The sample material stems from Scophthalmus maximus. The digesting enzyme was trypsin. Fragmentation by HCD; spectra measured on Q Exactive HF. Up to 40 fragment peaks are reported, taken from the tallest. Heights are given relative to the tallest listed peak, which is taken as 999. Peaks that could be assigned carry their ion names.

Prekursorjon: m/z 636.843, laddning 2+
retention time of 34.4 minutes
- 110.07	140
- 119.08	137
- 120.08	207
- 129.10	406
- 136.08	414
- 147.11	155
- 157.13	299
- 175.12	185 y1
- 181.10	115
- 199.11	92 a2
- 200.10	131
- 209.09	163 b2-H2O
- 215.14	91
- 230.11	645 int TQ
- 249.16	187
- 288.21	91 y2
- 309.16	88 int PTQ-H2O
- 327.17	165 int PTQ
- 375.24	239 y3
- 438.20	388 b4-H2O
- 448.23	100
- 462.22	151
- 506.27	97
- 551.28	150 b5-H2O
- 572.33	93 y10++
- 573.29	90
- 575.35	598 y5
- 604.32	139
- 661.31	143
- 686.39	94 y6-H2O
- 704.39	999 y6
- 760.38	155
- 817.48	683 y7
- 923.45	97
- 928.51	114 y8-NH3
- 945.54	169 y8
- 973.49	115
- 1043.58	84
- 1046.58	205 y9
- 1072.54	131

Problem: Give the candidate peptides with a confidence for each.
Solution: EPTQLESLSIR, probability 0.99